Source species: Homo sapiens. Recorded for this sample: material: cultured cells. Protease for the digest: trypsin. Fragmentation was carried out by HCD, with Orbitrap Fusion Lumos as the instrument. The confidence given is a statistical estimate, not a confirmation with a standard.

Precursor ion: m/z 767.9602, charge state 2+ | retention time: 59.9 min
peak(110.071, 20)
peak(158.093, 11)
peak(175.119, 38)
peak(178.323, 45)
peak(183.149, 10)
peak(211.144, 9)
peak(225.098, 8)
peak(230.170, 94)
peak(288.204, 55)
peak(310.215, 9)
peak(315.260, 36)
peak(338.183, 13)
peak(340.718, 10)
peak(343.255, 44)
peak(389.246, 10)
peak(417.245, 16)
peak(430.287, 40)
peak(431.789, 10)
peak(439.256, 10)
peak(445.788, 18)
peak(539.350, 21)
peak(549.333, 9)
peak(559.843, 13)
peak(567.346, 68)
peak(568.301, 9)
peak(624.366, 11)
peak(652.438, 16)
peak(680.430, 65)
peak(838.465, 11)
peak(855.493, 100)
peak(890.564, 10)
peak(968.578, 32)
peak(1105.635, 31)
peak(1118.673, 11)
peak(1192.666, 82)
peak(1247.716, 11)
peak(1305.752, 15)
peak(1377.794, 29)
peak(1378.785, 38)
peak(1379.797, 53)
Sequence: (tmt)-ISHLPLVEELR - 99%
Calculated monoisotopic mass: 1533.9082 Da; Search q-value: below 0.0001; From protein: DNA replication licensing factor MCM2 (MCM2, P49736); Organism: Homo sapiens; Order not shown by the fragments: V7-E8
What each peak is:
175.119	y1
288.204	y2
417.245	y3
855.493	y7
968.578	y8
1105.635	y9
1192.666	y10
343.255	b1
430.287	b2
567.346	b3
680.430	b4
389.246	b5(2+)
890.564	b6
445.788	b6(2+)
1118.673	b8
559.843	b8(2+)
1247.716	b9
624.366	b9(2+)
158.093	y1-17
838.465	y7-17
549.333	b3-18
315.260	a1
539.350	a3
652.438	a4
183.149	LP-28 internal
211.144	LP internal
225.098	SH internal
310.215	PLV internal
338.183	SHL internal
439.256	PLVE internal
568.301	PLVEE internal
110.071	imm(H)
230.170	tag ion